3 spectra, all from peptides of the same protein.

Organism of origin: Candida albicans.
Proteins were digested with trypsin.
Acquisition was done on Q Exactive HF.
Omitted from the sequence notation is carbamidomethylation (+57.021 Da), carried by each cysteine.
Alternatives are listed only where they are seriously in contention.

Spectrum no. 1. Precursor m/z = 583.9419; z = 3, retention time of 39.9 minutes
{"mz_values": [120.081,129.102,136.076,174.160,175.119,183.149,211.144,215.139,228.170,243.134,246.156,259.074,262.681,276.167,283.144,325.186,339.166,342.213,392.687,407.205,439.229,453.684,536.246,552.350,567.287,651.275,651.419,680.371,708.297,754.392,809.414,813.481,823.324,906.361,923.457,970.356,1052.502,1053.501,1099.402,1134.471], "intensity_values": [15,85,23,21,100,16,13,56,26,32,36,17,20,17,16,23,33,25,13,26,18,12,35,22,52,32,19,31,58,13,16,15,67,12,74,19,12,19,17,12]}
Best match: VKNPIVEM[+15.9949]DGDEMTR (0.99)
Interpreted peaks:
* 175.119 = y1
* 276.167 = y2
* 407.205 = y3
* 536.246 = y4
* 651.275 = y5
* 708.297 = y6
* 823.324 = y7
* 970.356 = y8
* 1099.402 = y9
* 228.170 = b2
* 342.213 = b3
* 552.350 = b5
* 651.419 = b6
* 906.361 = y8-CH4SO
* 1134.471 = y10-CH4SO
* 211.144 = b2-NH3
* 325.186 = b3-NH3

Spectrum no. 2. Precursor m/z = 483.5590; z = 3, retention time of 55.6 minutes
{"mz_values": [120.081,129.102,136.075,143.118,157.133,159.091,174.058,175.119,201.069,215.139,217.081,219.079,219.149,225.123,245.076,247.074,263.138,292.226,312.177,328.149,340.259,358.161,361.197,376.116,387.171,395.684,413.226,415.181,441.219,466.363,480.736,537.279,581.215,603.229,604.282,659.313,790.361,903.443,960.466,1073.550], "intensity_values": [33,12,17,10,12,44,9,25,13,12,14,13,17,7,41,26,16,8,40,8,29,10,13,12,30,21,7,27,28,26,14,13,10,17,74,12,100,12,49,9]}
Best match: MDELGIWYEHR (0.99)
Interpreted peaks:
* 175.119 = y1
* 312.177 = y2
* 441.219 = y3
* 604.282 = y4
* 790.361 = y5
* 395.684 = y5++
* 903.443 = y6
* 960.466 = y7
* 480.736 = y7++
* 1073.550 = y8
* 537.279 = y8++
* 247.074 = b2
* 376.116 = b3
* 387.171 = y5-NH3++
* 219.079 = a2
* 217.081 = int(DE-CO)
* 245.076 = int(DE)
* 358.161 = int(DEL)
* 415.181 = int(DELG)
* 136.075 = imm. Y
* 159.091 = imm. W

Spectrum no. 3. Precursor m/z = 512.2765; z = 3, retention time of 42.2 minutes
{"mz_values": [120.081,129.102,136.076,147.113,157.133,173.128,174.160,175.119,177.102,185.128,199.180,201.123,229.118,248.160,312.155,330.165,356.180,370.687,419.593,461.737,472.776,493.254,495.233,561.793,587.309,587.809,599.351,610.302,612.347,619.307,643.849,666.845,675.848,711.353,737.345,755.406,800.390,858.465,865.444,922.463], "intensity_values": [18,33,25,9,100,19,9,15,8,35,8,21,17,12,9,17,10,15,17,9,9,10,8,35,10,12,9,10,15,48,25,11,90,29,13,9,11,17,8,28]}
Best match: AIIDTVGKDNIM[+15.9949]TK (0.99)
Interpreted peaks:
* 147.113 = y1
* 248.160 = y2
* 737.345 = y6
* 865.444 = y7
* 922.463 = y8
* 461.737 = y8++
* 561.793 = y10++
* 619.307 = y11++
* 675.848 = y12++
* 185.128 = b2
* 129.102 = y1-H2O
* 858.465 = y8-CH4SO
* 587.309 = y11-CH4SO++
* 610.302 = y11-H2O++
* 643.849 = y12-CH4SO++
* 666.845 = y12-H2O++
* 157.133 = a2
* 173.128 = int(TV-CO)
* 201.123 = int(TV)
* 229.118 = int(ID)
* 312.155 = int(IDT-H2O)
* 330.165 = int(IDT)
* 587.809 = y11-CH4SO++ M+1

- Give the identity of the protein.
  Isocitrate dehydrogenase [NADP] (IDP2, A0A1D8PS79).

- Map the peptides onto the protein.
  VKNPIVEMDGDEMTR (9-23), MDELGIWYEHR (241-251), AIIDTVGKDNIMTK (364-377).

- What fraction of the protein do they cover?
  Out of 412 residues, 40; that is 10%.